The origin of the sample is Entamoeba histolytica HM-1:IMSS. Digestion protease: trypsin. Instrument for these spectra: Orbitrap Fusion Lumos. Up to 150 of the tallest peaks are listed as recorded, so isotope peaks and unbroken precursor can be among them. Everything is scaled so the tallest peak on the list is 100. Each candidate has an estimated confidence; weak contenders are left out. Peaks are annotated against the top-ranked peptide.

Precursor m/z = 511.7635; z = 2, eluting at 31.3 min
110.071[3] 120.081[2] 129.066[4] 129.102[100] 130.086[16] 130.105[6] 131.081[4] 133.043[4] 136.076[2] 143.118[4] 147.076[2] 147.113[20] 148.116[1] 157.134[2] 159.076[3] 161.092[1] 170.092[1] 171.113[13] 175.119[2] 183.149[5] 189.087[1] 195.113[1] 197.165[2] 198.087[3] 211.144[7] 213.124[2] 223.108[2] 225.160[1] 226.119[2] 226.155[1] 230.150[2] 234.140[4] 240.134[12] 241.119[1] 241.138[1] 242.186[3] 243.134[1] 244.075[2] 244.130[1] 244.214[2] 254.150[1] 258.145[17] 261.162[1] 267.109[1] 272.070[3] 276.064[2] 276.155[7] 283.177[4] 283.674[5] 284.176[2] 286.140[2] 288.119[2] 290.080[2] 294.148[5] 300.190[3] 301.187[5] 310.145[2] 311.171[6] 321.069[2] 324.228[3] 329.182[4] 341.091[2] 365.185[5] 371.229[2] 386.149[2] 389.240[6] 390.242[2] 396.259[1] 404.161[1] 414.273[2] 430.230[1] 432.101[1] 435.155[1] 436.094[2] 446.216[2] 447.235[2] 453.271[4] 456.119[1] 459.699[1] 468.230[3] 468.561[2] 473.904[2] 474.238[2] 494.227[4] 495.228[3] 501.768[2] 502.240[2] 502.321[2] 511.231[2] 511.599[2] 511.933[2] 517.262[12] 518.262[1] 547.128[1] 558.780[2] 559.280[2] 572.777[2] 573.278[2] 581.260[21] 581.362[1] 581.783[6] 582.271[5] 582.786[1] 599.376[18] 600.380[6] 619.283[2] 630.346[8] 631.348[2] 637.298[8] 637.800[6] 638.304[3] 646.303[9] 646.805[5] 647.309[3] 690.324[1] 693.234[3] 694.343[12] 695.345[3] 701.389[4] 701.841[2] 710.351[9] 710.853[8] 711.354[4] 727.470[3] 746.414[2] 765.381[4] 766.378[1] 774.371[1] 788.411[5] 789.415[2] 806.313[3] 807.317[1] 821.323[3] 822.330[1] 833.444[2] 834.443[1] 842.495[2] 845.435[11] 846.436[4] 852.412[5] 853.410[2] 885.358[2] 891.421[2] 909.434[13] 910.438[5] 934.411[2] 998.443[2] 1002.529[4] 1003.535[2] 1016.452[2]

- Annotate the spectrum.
  147.113 (y1), 294.148 (y2), 365.185 (y3), 494.227 (y4), 581.260 (y5), 694.343 (y6), 765.381 (y7), 852.412 (y8), 909.434 (y9), 171.113 (b2), 258.145 (b3), 329.182 (b4), 129.102 (y1-H2O), 130.086 (y1-NH3), 430.230 (y4-CH4SO), 517.262 (y5-CH4SO), 630.346 (y6-CH4SO), 788.411 (y8-CH4SO), 845.435 (y9-CH4SO), 891.421 (y9-H2O), 446.216 (y9-H2O 2+), 240.134 (b3-H2O), 311.171 (b4-H2O), 143.118 (a2), 230.150 (a3), 301.187 (a4), 288.119 (int SEA), 435.155 (int SEAM[+15.9949]), 130.105 (y1-H2O M+1), 148.116 (y1 M+1), 241.138 (b3-H2O M+1), 495.228 (y4 M+1), 518.262 (y5-CH4SO M+1), 631.348 (y6-CH4SO M+1), 695.345 (y6 M+1), 766.378 (y7 M+1), 789.415 (y8-CH4SO M+1), 846.436 (y9-CH4SO M+1), 853.410 (y8 M+1), 910.438 (y9 M+1)

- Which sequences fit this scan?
  LGSAISEAM[+15.9949]K
Est. probability: 99%

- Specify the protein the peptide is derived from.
  Nucleolar protein 56 (EHI_122740, C4M5N2), residues 94 to 103.

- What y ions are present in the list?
  y1, y2, y3, y4, y5, y6, y7, y8 and y9.

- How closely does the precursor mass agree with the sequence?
  Theory gives m/z 511.7630; the error is then +1.0 ppm.